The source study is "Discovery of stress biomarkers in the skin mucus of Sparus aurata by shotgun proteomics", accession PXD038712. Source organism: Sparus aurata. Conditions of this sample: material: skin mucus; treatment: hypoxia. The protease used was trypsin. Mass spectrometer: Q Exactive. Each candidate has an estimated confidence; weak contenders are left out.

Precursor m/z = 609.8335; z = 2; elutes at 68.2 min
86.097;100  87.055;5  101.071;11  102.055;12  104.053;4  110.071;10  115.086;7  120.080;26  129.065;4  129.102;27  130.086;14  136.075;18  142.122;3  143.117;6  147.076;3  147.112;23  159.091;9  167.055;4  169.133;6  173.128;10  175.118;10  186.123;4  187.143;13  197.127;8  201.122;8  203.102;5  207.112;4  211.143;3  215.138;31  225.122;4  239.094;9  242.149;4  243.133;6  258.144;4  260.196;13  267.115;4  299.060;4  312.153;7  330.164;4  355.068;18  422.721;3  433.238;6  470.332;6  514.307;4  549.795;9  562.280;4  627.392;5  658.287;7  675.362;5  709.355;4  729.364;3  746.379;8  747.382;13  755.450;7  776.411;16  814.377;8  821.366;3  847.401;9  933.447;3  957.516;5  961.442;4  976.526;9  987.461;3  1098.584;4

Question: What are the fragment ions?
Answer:
147.112 → y1
433.238 → y4
562.280 → y5
675.362 → y6
776.411 → y7
976.526 → y9
243.133 → b2
330.164 → b3
129.102 → y1-H2O
130.086 → y1-NH3
258.144 → y2-NH3
225.122 → b2-H2O
312.153 → b3-H2O
102.055 → a1
215.138 → a2
86.097 → immonium L/I
101.071 → immonium Q

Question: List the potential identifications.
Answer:
#1 ELSITLESAQK: 0.99
Another precursor seems to contribute: RGENSNVGFIQLNRPK (3+, m/z 610.33): y4 514.307, y5 627.392, b6 658.287, y6 755.450, b8 814.377, b9 961.442